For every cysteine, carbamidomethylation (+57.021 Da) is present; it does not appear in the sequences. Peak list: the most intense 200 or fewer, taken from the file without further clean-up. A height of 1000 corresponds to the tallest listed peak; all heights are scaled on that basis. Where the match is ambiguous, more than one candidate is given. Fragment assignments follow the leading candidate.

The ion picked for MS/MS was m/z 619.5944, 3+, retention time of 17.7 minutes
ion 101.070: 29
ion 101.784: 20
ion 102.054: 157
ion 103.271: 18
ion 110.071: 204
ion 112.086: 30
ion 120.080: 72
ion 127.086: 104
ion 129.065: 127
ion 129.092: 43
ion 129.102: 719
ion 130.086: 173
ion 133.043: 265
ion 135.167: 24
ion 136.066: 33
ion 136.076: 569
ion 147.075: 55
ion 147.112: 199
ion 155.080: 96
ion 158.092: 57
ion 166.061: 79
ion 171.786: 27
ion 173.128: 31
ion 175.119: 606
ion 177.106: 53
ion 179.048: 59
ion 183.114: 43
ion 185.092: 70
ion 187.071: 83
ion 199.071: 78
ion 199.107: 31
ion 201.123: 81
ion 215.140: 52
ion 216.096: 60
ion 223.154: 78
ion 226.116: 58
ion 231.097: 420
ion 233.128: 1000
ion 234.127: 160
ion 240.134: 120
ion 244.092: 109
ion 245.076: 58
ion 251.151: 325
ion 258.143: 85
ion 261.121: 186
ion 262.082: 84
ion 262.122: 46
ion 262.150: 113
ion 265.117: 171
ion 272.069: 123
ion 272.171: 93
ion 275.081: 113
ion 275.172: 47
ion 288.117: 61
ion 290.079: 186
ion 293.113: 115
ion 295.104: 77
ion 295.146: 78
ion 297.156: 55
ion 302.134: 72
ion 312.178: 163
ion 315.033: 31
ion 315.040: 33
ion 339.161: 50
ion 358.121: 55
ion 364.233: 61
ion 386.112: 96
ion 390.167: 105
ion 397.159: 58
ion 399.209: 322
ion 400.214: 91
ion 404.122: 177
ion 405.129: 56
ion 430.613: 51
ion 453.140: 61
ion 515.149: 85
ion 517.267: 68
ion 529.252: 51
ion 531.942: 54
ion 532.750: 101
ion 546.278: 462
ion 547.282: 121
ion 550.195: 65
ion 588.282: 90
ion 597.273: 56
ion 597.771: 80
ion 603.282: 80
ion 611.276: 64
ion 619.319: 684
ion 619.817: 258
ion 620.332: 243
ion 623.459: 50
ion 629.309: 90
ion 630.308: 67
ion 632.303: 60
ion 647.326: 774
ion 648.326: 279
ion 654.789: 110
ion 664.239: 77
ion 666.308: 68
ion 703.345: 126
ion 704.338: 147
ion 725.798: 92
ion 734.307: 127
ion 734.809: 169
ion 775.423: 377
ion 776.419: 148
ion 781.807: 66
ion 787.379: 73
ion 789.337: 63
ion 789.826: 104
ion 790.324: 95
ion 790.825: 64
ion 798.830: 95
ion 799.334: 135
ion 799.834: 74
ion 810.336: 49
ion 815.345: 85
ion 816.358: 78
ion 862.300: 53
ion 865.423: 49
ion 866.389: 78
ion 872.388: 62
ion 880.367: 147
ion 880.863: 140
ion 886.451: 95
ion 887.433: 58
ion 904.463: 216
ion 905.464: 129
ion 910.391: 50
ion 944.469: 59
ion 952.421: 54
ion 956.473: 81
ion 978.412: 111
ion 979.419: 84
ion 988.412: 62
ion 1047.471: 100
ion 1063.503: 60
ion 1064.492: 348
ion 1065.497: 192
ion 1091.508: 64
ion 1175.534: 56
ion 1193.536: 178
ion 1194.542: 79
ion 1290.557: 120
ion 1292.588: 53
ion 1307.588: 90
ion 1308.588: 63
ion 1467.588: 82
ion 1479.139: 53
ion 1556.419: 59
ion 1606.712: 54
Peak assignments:
immonium E	102.05
immonium H	110.07
immonium R-NH3	112.09
immonium F	120.08
immonium C(cam)	133.04
immonium Y	136.08
y1-NH3	158.09
y1	175.12
int(NE-CO)	216.10
a2	233.13
int(EK-H2O)	240.13
int(NE)	244.09
int(EK)	258.14
b2	261.12
int(YE-CO)	265.12
int(EC-H2O)	272.07
int(CN)	275.08
int(EC)	290.08
int(YE)	293.11
y2	312.18
int(ECN-H2O)	386.11
b3	390.17
y3	399.21
y3 13C	400.21
int(ECN)	404.12
int(ECN) 13C	405.13
y4-NH3	529.25
y8^2+	532.75
y4	546.28
y4 13C	547.28
b4	550.20
y9^2+	597.27
y9^2+ 13C	597.77
y5-H2O	629.31
y5-H2O 13C	630.31
y5	647.33
y5 13C	648.33
b5	664.24
y11-NH3^2+	725.80
y11^2+	734.31
y11^2+ 13C	734.81
y6	775.42
y6 13C	776.42
y12-H2O^2+	789.83
y12-H2O^2+ 13C	790.32
y12-H2O^2+ 13C2	790.83
y12^2+	798.83
y12^2+ 13C	799.33
y12^2+ 13C2	799.83
y13^2+	880.37
y13^2+ 13C	880.86
y7-H2O	886.45
y7-NH3	887.43
y7	904.46
y7 13C	905.46
y8-NH3	1047.47
y8	1064.49
y8 13C	1065.50
y9-H2O	1175.53
y9	1193.54
y9 13C	1194.54
y10-NH3	1290.56
y10	1307.59
y10 13C	1308.59
Call: PYECNECEKTFSHR (prob. 99%)
PTMs: only the fixed ones
Precursor error: -0.2 ppm
Intensity explained: 57%
Residues the ladder does not order: none

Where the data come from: Experimental condition: run type: standard. These are HCD spectra. The sample consists of synthetic peptides.